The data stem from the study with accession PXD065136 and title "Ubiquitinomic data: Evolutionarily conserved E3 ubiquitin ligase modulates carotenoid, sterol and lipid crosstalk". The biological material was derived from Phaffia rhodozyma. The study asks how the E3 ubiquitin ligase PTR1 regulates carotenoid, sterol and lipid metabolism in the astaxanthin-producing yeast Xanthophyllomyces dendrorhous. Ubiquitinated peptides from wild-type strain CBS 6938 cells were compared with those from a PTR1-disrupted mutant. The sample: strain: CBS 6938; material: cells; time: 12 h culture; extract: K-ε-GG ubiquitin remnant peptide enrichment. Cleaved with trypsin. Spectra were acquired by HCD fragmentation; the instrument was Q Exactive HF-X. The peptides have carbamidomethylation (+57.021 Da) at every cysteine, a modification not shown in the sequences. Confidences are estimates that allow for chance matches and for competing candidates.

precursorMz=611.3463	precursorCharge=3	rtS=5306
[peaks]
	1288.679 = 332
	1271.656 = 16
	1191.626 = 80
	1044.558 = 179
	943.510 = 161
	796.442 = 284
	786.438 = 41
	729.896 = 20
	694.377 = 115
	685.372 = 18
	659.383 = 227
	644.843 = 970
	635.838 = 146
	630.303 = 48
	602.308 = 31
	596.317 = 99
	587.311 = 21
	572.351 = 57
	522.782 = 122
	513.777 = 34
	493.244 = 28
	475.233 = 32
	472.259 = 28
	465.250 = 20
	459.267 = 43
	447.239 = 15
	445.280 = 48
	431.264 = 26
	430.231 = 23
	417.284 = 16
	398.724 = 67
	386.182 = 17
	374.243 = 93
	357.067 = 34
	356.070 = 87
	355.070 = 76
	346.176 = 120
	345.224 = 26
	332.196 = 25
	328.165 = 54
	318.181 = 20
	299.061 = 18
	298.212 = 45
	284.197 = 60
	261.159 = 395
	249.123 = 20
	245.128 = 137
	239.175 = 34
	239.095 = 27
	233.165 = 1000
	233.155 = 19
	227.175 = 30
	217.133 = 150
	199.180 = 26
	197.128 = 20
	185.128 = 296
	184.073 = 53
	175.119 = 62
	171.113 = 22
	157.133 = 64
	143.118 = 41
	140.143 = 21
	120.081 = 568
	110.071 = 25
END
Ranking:
1) FILAVPFTFHSLNGIR [99%]
Modified residues: none; Molecular formula: C89H134N22O20; Calculated monoisotopic mass: 1831.0145 Da; Mass error: +1.4 ppm; Intensity explained: 92%; Bonds covered: 13 of 15; Protein's organism: Phaffia rhodozyma; Measured neutral mass: 1831.017 Da
Peak assignments:
ion	m/z
a2	233.165
y11++	644.843
F immonium	120.081
b2	261.159
y11	1288.679
int(LA)	185.128
y7	796.442
y6	659.383
y9	1044.558
y8	943.510
int(PF-CO)	217.133
y11-H2O++	635.838
int(PF)	245.128
y9++	522.782
int(PFT)	346.176
y12++	694.377
y10++	596.317
b3	374.243
y10	1191.626
y7++	398.724
int(LA-CO)	157.133
y1	175.119
int(LAV)	284.197
y5	572.351
int(PFT-H2O)	328.165
b4	445.280
int(PFTFH)	630.303
int(ILA)	298.212
y4	459.267
y14++	786.438
int(AV-CO)	143.118
y9-H2O++	513.777
int(IL)	227.175
int(PFTF)	493.244
y8++	472.259
int(IL-CO)	199.180
y3	345.224
H immonium	110.071
int(AV)	171.113
y10-H2O++	587.311
int(FT)	249.123
y13++	729.896
int(VP)	197.128
y12-H2O++	685.372
int(TFH)	386.182
y11-NH3	1271.656
a4	417.284